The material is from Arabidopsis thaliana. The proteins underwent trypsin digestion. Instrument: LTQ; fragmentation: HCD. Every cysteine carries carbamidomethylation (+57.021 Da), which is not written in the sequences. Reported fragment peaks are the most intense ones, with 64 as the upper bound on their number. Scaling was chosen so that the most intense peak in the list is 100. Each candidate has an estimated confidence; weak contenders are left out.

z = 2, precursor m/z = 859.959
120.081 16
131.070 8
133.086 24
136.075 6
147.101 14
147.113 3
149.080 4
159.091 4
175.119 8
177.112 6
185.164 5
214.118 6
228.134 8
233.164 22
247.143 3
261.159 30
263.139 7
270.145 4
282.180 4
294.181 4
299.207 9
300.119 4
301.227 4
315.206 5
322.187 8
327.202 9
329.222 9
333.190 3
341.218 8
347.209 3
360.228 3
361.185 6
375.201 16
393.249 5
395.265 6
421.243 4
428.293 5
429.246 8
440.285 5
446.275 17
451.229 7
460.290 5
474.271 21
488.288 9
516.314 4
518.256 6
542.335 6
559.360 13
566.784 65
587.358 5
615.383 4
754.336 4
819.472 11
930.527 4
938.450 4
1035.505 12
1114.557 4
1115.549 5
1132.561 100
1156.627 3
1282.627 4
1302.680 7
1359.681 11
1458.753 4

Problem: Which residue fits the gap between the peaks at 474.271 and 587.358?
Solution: Observed 113.087, residue mass 113.084, matched to leucine or isoleucine (L/I).

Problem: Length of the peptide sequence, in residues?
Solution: It has 16 residues.

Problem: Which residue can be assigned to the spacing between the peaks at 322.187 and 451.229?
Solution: The gap amounts to 129.042; the matching residue is glutamate (E) at residue mass 129.043.

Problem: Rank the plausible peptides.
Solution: IFVGGLPPALTSDEFR
Estimated probability: 99%

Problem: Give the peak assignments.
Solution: 1132.561 -> y10, 566.784 -> y10++, 261.159 -> b2, 233.164 -> a2, 474.271 -> b5, 446.275 -> a5, 120.081 -> F immonium, 559.360 -> a6, 1035.505 -> y9, 1359.681 -> y13, 327.202 -> int(VGGL), 175.119 -> y1, 322.187 -> y2, 228.134 -> int(GGL), 451.229 -> y3, 214.118 -> int(VGG), 361.185 -> int(FVGG), 518.256 -> y9++, 587.358 -> b6, 754.336 -> y6, 1458.753 -> y14, 1114.557 -> y10-H2O, 282.180 -> int(PAL), 938.450 -> y8, 360.228 -> b3, 247.143 -> int(FV)

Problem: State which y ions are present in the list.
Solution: y1, y2, y3, y6, y8, y9, y10, y13 and y14.

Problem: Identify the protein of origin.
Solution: Putative RNA-binding protein (RBGD2, O22791), residues 112 to 127 (other genes whose proteins hold it: 1).